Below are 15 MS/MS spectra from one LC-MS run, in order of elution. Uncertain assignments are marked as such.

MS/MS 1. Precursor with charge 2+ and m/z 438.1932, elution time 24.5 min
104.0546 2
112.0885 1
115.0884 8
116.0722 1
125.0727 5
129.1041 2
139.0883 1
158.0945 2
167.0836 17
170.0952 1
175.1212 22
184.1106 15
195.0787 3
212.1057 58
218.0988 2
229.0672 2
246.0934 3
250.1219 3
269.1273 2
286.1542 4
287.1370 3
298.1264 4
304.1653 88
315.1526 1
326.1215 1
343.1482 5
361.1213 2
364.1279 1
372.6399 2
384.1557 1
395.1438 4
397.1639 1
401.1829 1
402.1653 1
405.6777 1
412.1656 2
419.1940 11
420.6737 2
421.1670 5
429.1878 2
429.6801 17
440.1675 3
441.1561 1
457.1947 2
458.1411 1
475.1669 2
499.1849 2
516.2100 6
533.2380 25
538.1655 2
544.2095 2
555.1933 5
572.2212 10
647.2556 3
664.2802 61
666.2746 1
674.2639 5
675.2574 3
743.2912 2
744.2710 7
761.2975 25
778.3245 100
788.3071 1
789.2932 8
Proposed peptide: PNMNDER - 99%
Monoisotopic mass: 874.3603 Da
Precursor error: +13.2 ppm
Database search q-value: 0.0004
Stretches of unproven order: none
Fragment annotation: 104.0546 (imm. M); 112.0885 (imm. R-17); 158.0945 (y1-17); 175.1212 (y1); 184.1106 (a2); 195.0787 (b2-17); 212.1057 (b2); 218.0988 (internal-NM-28); 246.0934 (internal-NM); 286.1542 (y2-18); 287.1370 (y2-17); 304.1653 (y2); 315.1526 (a3); 326.1215 (b3-17); 343.1482 (b3); 361.1213 (internal-MND); 401.1829 (y3-18); 402.1653 (y3-17); 419.1940 (y3); 429.1878 (parent-18^2); 429.6801 (parent-17^2); 440.1675 (b4-17); 457.1947 (b4); 475.1669 (internal-NMND); 516.2100 (y4-17); 533.2380 (y4); 555.1933 (b5-17); 572.2212 (b5); 647.2556 (y5-17); 664.2802 (y5); 761.2975 (y6-17); 778.3245 (y6)

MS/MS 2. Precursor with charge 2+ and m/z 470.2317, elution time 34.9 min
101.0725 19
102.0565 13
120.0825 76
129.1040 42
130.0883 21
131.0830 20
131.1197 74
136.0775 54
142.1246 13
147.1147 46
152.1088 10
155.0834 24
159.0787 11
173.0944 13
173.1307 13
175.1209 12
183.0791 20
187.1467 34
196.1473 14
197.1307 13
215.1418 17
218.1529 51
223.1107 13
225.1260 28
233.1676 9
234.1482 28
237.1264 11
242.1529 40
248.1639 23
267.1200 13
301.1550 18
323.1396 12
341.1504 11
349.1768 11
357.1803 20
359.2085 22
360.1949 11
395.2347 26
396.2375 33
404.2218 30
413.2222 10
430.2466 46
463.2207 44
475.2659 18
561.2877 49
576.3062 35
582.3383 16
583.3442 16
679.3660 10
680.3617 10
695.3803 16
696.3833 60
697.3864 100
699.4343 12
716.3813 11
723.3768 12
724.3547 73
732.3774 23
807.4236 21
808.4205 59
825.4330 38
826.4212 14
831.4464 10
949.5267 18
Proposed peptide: ESFLNN(deam)SK - 90%; else ESFLN(deam)NSK - 5%
The peaks do not settle the modification site.
Monoisotopic mass: 938.4345 Da
Precursor error: +15.2 ppm
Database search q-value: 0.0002
Stretches of unproven order: E1-S2
Fragment annotation, assuming the first: 102.0565 (a1); 120.0825 (imm. F); 129.1040 (y1-18); 130.0883 (y1-17); 147.1147 (y1); 223.1107 (y4-18^2); 234.1482 (y2); 349.1768 (y3); 463.2207 (y4); 576.3062 (y5); 723.3768 (y6)

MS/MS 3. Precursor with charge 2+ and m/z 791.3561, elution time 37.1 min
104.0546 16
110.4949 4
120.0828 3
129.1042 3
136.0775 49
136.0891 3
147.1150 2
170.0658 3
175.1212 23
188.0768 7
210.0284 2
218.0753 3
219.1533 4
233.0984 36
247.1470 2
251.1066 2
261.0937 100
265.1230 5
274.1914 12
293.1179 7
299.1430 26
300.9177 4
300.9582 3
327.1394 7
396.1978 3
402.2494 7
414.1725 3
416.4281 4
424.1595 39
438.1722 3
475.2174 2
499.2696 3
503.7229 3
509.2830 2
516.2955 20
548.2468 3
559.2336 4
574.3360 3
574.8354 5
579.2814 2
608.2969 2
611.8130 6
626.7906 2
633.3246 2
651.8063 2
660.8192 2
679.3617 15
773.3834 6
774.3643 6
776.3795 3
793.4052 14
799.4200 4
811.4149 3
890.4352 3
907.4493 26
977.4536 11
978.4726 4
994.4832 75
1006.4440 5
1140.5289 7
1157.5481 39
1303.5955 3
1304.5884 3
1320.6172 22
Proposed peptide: MEYYSNNYNQVR via the M+1 peak - 99%
Monoisotopic mass: 1579.6725 Da
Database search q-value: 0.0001
Stretches of unproven order: M1-E2
Fragment annotation: 104.0546 (imm. M); 136.0775 (imm. Y); 175.1212 (y1); 233.0984 (a2); 251.1066 (internal-YS); 261.0937 (b2); 265.1230 (internal-EY-28); 274.1914 (y2); 293.1179 (internal-EY); 299.1430 (internal-YY-28); 327.1394 (internal-YY); 402.2494 (y3); 414.1725 (internal-YYS); 424.1595 (b3); 499.2696 (y4-17); 516.2955 (y4); 579.2814 (y9^2); 651.8063 (y10-18^2); 679.3617 (y5); 776.3795 (y6-17); 793.4052 (y6); 907.4493 (y7); 977.4536 (y8-17); 994.4832 (y8); 1140.5289 (y9-17); 1157.5481 (y9); 1303.5955 (y10-17); 1304.5884 (y10-17 13C); 1320.6172 (y10)

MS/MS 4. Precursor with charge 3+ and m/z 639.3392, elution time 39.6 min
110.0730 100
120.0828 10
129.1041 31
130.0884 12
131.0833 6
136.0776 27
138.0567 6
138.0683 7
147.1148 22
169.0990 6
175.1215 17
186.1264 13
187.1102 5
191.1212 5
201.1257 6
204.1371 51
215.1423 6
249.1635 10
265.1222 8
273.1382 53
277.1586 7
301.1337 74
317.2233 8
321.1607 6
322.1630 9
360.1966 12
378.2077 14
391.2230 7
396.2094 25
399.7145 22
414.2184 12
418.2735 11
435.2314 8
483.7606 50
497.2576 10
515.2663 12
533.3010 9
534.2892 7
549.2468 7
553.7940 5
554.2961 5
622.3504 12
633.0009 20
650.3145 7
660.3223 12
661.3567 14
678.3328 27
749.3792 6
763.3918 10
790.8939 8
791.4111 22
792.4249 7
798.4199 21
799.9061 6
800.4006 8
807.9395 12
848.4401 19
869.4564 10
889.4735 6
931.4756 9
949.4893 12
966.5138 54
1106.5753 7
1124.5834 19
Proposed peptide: HYLTYLGTPAHQDTIGK via the M+1 peak - 99%
Monoisotopic mass: 1913.9636 Da
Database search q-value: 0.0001
Stretches of unproven order: none
Fragment annotation: 110.0730 (imm. H); 129.1041 (y1-18); 130.0884 (y1-17); 136.0776 (imm. Y); 147.1148 (y1); 169.0990 (internal-PA); 186.1264 (y2-18); 187.1102 (y2-17); 201.1257 (y4-17^2); 204.1371 (y2); 215.1423 (internal-LT); 249.1635 (internal-YL-28); 265.1222 (internal-TY); 273.1382 (a2); 277.1586 (internal-YL); 301.1337 (b2); 317.2233 (y3); 360.1966 (internal-YLT-18); 378.2077 (internal-YLT); 396.2094 (b6^2); 399.7145 (y7^2); 414.2184 (b3); 418.2735 (y4); 435.2314 (y8^2); 483.7606 (y9^2); 497.2576 (b4-18); 515.2663 (b4); 533.3010 (y5); 534.2892 (y10^2); 549.2468 (internal-PAHQD); 553.7940 (y11-18^2); 554.2961 (y11-18^2 13C); 633.0009 (parent-18^3); 660.3223 (b5-18); 661.3567 (y6); 678.3328 (b5); 790.8939 (b14-18^2); 791.4111 (b6); 798.4199 (y7); 807.9395 (y15^2); 848.4401 (b7); 869.4564 (y8); 889.4735 (y16^2); 931.4756 (b8-18); 949.4893 (b8); 966.5138 (y9); 1106.5753 (y11-18); 1124.5834 (y11)

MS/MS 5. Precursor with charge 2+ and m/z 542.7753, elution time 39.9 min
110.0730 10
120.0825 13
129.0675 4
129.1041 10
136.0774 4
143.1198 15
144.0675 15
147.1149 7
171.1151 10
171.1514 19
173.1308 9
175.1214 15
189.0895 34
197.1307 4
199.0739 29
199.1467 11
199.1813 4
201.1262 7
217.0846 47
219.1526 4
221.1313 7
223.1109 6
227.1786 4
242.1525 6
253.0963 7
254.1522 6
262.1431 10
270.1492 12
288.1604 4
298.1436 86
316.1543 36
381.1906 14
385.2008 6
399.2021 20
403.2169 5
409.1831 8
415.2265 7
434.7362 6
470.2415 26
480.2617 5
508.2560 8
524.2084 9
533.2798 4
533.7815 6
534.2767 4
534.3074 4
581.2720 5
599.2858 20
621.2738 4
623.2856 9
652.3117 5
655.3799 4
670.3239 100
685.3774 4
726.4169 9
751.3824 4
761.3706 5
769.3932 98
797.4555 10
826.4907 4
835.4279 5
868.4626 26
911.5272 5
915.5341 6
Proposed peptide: DTVVAEAHDK - 99%
Monoisotopic mass: 1083.5197 Da
Precursor error: +15.1 ppm
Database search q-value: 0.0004
Stretches of unproven order: D1-T2
Fragment annotation: 110.0730 (imm. H); 129.1041 (y1-18); 143.1198 (internal-VA-28); 147.1149 (y1); 171.1151 (internal-VA); 171.1514 (internal-VV-28); 173.1308 (internal-TV-28); 189.0895 (a2); 199.0739 (b2-18); 199.1467 (internal-VV); 201.1262 (internal-TV); 217.0846 (b2); 253.0963 (internal-HD); 262.1431 (y2); 288.1604 (a3); 298.1436 (b3-18); 316.1543 (b3); 381.1906 (y3-18); 385.2008 (y7^2); 399.2021 (y3); 415.2265 (b4); 434.7362 (y8^2); 470.2415 (y4); 581.2720 (y5-18); 599.2858 (y5); 652.3117 (y6-18); 670.3239 (y6); 751.3824 (y7-18); 769.3932 (y7); 868.4626 (y8)

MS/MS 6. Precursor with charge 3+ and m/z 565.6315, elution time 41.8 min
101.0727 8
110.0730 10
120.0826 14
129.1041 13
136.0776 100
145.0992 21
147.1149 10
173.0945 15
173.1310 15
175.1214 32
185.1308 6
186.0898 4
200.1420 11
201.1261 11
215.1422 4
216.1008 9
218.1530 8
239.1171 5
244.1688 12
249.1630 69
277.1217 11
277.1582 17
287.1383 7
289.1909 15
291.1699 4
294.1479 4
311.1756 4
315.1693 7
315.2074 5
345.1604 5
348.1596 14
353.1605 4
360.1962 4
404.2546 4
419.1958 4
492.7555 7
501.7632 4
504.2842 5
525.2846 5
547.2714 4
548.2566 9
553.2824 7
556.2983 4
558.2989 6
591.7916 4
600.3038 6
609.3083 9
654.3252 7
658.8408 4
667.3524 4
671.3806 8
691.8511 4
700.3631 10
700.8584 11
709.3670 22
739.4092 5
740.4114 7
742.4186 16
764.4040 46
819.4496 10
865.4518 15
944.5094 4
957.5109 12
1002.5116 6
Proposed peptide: YLTVTNHTPYTLDR via the M+1 peak - 99%
Monoisotopic mass: 1692.8471 Da
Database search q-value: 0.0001
Stretches of unproven order: Y1-L2, T5-N6, T11-D13
Fragment annotation: 110.0730 (imm. H); 136.0776 (imm. Y); 173.1310 (internal-TV-28); 175.1214 (y1); 201.1261 (internal-TV); 215.1422 (internal-LT); 216.1008 (internal-TN); 239.1171 (internal-HT); 249.1630 (a2); 277.1582 (b2); 315.1693 (internal-VTN); 353.1605 (internal-TNH); 360.1962 (b3-18); 492.7555 (y8-18^2); 501.7632 (y8^2); 504.2842 (y4); 600.3038 (y10-18^2); 609.3083 (y10^2); 658.8408 (y11^2); 667.3524 (y5); 700.3631 (y12-18^2); 700.8584 (y12-17^2); 709.3670 (y12^2); 764.4040 (y6); 865.4518 (y7); 1002.5116 (y8)

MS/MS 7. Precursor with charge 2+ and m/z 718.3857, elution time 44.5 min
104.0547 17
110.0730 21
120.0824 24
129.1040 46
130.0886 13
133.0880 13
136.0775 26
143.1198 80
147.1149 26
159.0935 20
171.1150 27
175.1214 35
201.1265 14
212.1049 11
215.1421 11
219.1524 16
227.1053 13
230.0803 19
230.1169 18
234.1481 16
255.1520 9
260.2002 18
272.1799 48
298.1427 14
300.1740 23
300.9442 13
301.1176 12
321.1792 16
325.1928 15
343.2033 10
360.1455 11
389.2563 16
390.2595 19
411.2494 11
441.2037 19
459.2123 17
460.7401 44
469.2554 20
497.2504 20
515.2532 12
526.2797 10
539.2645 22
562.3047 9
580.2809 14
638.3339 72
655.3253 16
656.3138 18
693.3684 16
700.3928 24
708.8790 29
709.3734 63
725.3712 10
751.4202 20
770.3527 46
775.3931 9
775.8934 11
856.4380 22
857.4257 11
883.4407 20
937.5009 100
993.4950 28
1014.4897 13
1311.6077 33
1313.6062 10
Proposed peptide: QTLVHYLGMASSK via the M+1 peak - 99%
Monoisotopic mass: 1433.7337 Da
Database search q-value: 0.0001
Stretches of unproven order: Q1-T2, G8-A10
Fragment annotation: 104.0547 (imm. M); 110.0730 (imm. H); 129.1040 (y1-18); 130.0886 (y1-17); 136.0775 (imm. Y); 147.1149 (y1); 212.1049 (b2-18); 230.1169 (b2); 234.1481 (y2); 321.1792 (y3); 325.1928 (b3-18); 343.2033 (b3); 497.2504 (y9^2); 562.3047 (b5-17); 580.2809 (y6); 693.3684 (y7); 708.8790 (parent-18^2); 709.3734 (parent-17^2); 725.3712 (b6-17); 856.4380 (y8); 993.4950 (y9)

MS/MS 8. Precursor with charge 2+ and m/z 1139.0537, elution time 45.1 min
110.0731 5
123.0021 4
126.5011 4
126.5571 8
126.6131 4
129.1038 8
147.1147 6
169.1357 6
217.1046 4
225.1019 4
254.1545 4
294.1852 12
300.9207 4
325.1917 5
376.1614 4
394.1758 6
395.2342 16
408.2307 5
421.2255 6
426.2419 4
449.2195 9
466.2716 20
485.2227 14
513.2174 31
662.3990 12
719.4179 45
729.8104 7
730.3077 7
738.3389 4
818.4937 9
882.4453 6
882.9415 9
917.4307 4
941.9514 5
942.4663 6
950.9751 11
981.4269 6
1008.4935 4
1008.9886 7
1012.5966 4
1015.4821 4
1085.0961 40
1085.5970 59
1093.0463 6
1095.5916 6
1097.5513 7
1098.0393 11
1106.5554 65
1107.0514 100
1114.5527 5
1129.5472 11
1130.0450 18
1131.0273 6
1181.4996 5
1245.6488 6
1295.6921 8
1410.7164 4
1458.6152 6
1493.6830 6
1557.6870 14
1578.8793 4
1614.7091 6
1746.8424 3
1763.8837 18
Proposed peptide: M(ox)IDHPQQDAENYVGPVATFK via the M+1 peak - 99%
Monoisotopic mass: 2275.0579 Da
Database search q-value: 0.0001
Stretches of unproven order: M1-I2, P5-Q6, A9-E10, N11-Y12, P15-V16
Fragment annotation: 110.0731 (imm. H); 129.1038 (y1-18); 147.1147 (y1); 254.1545 (internal-VGP); 294.1852 (y2); 325.1917 (internal-GPVA); 376.1614 (b3); 395.2342 (y3); 449.2195 (b4-64); 466.2716 (y4); 485.2227 (a4); 513.2174 (b4); 662.3990 (y6); 719.4179 (y7); 729.8104 (b12^2); 730.3077 (b12^2 13C); 738.3389 (b6); 818.4937 (y8); 882.4453 (y16^2); 882.9415 (y16^2 13C); 942.4663 (y17-17^2); 950.9751 (y17^2); 981.4269 (b8); 1008.4935 (y18^2); 1008.9886 (y18^2 13C); 1095.5916 (y10); 1106.5554 (parent-64^2); 1107.0514 (parent-64^2 13C); 1129.5472 (parent-18^2); 1130.0450 (parent-17^2); 1181.4996 (b10); 1295.6921 (y12); 1410.7164 (y13); 1458.6152 (b12); 1493.6830 (b13-64); 1557.6870 (b13); 1614.7091 (b14); 1746.8424 (y16-17); 1763.8837 (y16)

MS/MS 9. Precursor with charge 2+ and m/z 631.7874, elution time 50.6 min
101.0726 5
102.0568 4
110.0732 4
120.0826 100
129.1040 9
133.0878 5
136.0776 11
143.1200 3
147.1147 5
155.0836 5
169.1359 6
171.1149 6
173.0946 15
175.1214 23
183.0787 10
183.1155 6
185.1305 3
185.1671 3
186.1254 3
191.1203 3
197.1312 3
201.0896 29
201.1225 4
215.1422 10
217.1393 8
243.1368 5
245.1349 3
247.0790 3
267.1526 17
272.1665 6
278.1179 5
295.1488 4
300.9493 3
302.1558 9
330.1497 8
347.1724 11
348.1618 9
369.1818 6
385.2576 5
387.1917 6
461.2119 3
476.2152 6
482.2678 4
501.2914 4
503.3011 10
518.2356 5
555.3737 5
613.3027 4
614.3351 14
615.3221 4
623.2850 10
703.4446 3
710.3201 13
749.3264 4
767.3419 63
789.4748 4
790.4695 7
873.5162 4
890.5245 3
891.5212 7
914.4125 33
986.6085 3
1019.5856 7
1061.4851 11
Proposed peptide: EAFFGSFEGDR via the M+1 peak - 99%
Monoisotopic mass: 1260.5411 Da
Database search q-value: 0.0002
Stretches of unproven order: E1-A2, G9-D10
Fragment annotation: 102.0568 (a1); 120.0826 (imm. F); 173.0946 (a2); 175.1214 (y1); 183.0787 (b2-18); 201.0896 (b2); 267.1526 (internal-FF-28); 295.1488 (internal-FF); 330.1497 (b3-18); 347.1724 (y3); 348.1618 (b3); 476.2152 (y4); 623.2850 (y5); 710.3201 (y6); 749.3264 (y7-18); 767.3419 (y7); 914.4125 (y8); 1061.4851 (y9)

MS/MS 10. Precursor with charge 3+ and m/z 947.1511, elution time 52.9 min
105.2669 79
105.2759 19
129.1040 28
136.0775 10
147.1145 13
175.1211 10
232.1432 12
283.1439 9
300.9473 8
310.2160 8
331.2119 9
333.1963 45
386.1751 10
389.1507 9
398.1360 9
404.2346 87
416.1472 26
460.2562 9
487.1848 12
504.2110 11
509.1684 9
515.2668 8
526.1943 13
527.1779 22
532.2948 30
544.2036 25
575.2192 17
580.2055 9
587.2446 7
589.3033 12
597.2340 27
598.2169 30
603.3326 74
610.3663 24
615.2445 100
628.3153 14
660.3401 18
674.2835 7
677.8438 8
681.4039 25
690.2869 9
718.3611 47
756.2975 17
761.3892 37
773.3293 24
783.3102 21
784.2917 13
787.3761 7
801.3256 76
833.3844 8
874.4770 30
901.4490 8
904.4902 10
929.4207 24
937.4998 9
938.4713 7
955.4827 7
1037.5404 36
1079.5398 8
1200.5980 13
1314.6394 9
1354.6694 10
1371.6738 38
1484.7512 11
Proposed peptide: DGKPIVAPSQDM(ox)VIGNYYLTAEEVGR via the M+1 peak - 98%
Monoisotopic mass: 2837.3906 Da
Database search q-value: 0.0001
Stretches of unproven order: D1-V6, P8-M12
Fragment annotation: 136.0775 (imm. Y); 175.1211 (y1); 232.1432 (y2); 283.1439 (b3-18); 310.2160 (internal-PIV); 331.2119 (y3); 460.2562 (y4); 575.2192 (internal-PSQDM(ox)); 589.3033 (y5); 610.3663 (b6); 628.3153 (b12^2); 660.3401 (y6); 677.8438 (b13^2); 681.4039 (b7); 761.3892 (y7); 874.4770 (y8); 901.4490 (b17^2); 1037.5404 (y9); 1079.5398 (y19^2); 1200.5980 (y10); 1314.6394 (y11); 1354.6694 (b13); 1371.6738 (y12); 1484.7512 (y13)

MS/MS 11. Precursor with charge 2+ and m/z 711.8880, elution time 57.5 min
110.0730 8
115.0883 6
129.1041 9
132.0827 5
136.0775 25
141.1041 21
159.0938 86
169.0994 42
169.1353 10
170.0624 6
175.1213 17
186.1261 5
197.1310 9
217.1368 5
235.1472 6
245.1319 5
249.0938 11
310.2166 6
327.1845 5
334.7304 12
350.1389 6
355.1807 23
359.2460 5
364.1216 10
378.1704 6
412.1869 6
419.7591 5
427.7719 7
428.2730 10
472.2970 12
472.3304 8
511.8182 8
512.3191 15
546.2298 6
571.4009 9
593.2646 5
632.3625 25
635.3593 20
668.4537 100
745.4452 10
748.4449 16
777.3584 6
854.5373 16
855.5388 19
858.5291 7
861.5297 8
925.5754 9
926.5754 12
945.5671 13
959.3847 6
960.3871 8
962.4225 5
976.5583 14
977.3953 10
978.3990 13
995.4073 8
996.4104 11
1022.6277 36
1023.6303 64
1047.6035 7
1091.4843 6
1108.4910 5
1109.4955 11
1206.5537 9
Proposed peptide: M(ox)TDLSIIPFGGVR via the M+1 peak - 90%
Monoisotopic mass: 1420.7384 Da
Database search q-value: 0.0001
Stretches of unproven order: M1-T2, P8-V12
Fragment annotation: 175.1213 (y1); 249.0938 (b2); 364.1216 (b3); 546.2298 (b5-18); 632.3625 (y6); 745.4452 (y7); 858.5291 (y8); 945.5671 (y9)

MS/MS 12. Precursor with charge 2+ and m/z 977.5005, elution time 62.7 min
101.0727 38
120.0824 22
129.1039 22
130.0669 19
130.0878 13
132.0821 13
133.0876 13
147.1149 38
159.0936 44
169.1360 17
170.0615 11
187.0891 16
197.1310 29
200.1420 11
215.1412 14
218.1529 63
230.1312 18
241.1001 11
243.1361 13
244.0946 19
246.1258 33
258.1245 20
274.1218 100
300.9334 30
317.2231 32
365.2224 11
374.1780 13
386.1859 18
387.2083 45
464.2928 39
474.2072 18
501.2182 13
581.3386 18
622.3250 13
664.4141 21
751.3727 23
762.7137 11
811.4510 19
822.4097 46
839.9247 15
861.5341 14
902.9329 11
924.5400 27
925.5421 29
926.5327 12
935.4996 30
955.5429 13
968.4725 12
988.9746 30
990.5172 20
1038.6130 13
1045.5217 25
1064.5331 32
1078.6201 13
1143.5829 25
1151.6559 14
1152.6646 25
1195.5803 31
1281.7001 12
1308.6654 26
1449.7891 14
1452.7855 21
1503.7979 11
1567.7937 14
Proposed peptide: WAQDGNENILM(ox)SLFVAK via the M+2 peak - 50%; else WAQDGNEN(deam)ILM(ox)SLFVAK via the M+1 peak - 45%
Deamidation and a 13C precursor both add about 1 Da.
Fragment annotation, assuming the first: 101.0727 (imm. Q); 120.0824 (imm. F); 129.1039 (y1-18); 130.0878 (y1-17); 147.1149 (y1); 159.0936 (imm. W); 200.1420 (y2-18); 218.1529 (y2); 230.1312 (a2); 258.1245 (b2); 317.2231 (y3); 386.1859 (b3); 464.2928 (y4); 501.2182 (b4); 664.4141 (y6); 811.4510 (y7); 924.5400 (y8); 925.5421 (y8 13C); 1151.6559 (y10); 1152.6646 (y10 13C)

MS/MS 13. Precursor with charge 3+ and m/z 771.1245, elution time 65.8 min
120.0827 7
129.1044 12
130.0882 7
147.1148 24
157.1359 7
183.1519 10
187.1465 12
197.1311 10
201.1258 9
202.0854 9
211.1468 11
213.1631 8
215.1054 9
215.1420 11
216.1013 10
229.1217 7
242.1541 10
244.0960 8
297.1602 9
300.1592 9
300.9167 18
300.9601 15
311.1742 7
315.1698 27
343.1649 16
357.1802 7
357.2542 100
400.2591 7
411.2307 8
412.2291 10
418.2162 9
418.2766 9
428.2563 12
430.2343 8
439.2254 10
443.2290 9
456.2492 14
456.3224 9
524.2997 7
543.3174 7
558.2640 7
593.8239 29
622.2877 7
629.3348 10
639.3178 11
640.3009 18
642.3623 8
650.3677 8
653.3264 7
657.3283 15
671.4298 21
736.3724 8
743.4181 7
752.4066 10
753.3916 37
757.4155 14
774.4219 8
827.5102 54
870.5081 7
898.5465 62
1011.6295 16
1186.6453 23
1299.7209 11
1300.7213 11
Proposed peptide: LTNTLTDKIADLLAGVNTVPIK via the M+1 peak - 90%
Monoisotopic mass: 2309.3206 Da
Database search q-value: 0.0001
Stretches of unproven order: L1-T2, N3-T4, T6-D11, G15-T18, P20-I21
Fragment annotation: 129.1044 (y1-18); 130.0882 (y1-17); 147.1148 (y1); 183.1519 (internal-PI-28); 187.1465 (a2); 197.1311 (b2-18); 201.1258 (internal-TV); 211.1468 (internal-PI); 215.1420 (b2); 216.1013 (internal-TN); 229.1217 (internal-DL); 242.1541 (internal-LAG); 297.1602 (internal-VNT-18); 300.1592 (internal-IAD); 311.1742 (b3-18); 315.1698 (internal-VNT); 357.2542 (y3); 412.2291 (b4-18); 428.2563 (internal-DKIA); 430.2343 (b4); 456.3224 (y4); 543.3174 (b5); 593.8239 (b11^2); 650.3677 (b12^2); 827.5102 (y8); 898.5465 (y9); 1011.6295 (y10); 1186.6453 (b11); 1299.7209 (b12); 1300.7213 (b12 13C)

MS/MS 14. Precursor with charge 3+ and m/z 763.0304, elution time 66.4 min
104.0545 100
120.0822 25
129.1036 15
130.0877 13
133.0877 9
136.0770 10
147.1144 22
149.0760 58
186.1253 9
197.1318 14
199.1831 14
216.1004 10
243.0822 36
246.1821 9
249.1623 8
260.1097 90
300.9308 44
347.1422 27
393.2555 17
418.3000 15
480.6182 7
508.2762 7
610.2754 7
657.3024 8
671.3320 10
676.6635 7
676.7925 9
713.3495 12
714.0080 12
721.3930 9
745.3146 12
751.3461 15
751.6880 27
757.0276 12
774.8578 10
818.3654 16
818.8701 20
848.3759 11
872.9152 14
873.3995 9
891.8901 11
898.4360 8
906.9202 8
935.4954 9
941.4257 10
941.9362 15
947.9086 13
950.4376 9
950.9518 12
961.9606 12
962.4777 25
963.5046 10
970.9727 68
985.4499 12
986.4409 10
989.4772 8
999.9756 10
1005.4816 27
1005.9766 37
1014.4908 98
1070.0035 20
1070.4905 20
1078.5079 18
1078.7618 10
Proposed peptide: MQSPVLEALSEEVDNVDFVK and a calcium ion in place of two protons (+37.947 Da), position not fixed by the fragments - 90%
Fragment annotation: 104.0545 (imm. M); 120.0822 (imm. F); 129.1036 (y1-18); 130.0877 (y1-17); 147.1144 (y1); 197.1318 (y3^2); 216.1004 (internal-QS); 243.0822 (b2-17); 246.1821 (y2); 260.1097 (b2); 347.1422 (b3); 393.2555 (y3); 508.2762 (y4); 676.6635 (y18^3); 721.3930 (y6); 757.0276 (parent-18^3); 872.9152 (y15^2); 935.4954 (y8); 961.9606 (y17-18^2); 962.4777 (y17-17^2); 970.9727 (y17^2); 1005.4816 (y18-18^2); 1005.9766 (y18-17^2); 1014.4908 (y18^2); 1070.0035 (y19-17^2); 1078.5079 (y19^2)

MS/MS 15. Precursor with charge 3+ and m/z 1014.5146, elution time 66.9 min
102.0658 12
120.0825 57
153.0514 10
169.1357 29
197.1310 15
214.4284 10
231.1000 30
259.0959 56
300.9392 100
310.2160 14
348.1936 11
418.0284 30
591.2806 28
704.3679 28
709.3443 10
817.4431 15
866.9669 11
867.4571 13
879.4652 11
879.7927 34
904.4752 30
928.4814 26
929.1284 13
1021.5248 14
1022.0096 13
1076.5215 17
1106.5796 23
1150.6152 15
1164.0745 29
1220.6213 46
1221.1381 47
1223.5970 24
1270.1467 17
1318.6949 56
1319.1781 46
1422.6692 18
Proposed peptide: EEFPVLN(deam)GIDLSFDKGEFVSILGESGGGK - 85%; else other - 15%
Monoisotopic mass: 3040.4917 Da
Precursor error: +9.9 ppm
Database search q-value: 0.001
Stretches of unproven order: G8-I9, D10-E17, F18-V19, G23-E24, S25-K29
Fragment annotation: 120.0825 (imm. F); 169.1357 (internal-PV-28); 197.1310 (internal-PV); 231.1000 (a2); 259.0959 (b2); 310.2160 (internal-PVL); 348.1936 (internal-LSF); 591.2806 (y7); 704.3679 (y8); 817.4431 (y9); 879.4652 (y26^3); 904.4752 (y10); 928.4814 (y27^3); 1021.5248 (y20^2); 1106.5796 (y22^2); 1150.6152 (y12); 1164.0745 (y23^2); 1220.6213 (y24^2); 1270.1467 (y25^2); 1318.6949 (y26^2); 1319.1781 (b24^2)

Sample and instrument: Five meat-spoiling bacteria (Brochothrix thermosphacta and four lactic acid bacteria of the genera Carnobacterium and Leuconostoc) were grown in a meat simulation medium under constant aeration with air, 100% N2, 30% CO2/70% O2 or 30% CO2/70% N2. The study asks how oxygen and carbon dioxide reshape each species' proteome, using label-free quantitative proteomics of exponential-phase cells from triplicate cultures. Protease for the digest: trypsin. Precursors were fragmented using HCD; instrument: Q Exactive HF-X.